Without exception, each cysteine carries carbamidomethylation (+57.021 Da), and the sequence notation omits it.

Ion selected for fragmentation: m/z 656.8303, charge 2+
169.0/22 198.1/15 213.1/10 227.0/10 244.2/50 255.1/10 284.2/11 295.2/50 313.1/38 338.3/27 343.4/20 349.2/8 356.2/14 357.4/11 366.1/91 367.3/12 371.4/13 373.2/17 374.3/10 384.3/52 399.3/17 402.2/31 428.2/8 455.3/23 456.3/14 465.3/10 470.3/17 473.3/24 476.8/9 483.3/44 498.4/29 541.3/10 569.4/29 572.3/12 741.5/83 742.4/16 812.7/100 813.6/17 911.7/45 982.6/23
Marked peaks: {"343.4": "y3 +VPK", "741.5": "y6 +PWD", "371.4": "y6++", "812.7": "y7 +A", "911.7": "y8 +V", "982.6": "y9 +A", "402.2": "b5", "572.3": "b7 +VA", "384.3": "b5-H2O", "483.3": "b6-H2O", "473.3": "a6", "244.2": "y2 or b3", "742.4": "y6 isotope", "813.6": "y7 isotope"}
Plausible peptides:
1. EGGSAVAPWDVPK - almost certain, 99%
Precursor mass error: +0.1 ppm | Intensity explained: 50% | Backbone bonds with an ion: 5 of 12 | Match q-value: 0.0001 | Observed mass: 1311.646 Da | Order not fixed by the main ion series: E1-S4, P8-D10, V11-K13

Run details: Organism: Methylorubrum extorquens PA1. Experimental condition: strain: PA1; material: bacterial cells. Cleaved with trypsin. Fragmentation was carried out by HCD, with Orbitrap Fusion as the instrument. The fragment scans are low resolution (about ±0.5 m/z).